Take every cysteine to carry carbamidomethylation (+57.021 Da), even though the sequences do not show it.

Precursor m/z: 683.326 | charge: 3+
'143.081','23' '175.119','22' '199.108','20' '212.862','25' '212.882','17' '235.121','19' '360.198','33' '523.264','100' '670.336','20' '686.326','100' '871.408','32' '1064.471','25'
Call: AATYGVKEEDLGQYYANR (prob. 90%)
Mods: none | Chemical formula: C90H134N24O31 | Share of listed intensity explained: 71% | Backbone bonds with an ion: 6 of 17 | Order not fixed by the main ion series: T3-L11, G12-Q13, A16-N17
Marked peaks: b2 = 143.081, y1 = 175.119, y3 = 360.198, y4 = 523.264, y5 = 686.326, y7 = 871.408

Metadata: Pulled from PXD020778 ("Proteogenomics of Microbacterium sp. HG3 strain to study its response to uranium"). The sample comes from Microbacterium sp. Sample conditions: strain: HG3. The proteins had been digested by trypsin. Acquisition was done on Q Exactive HF.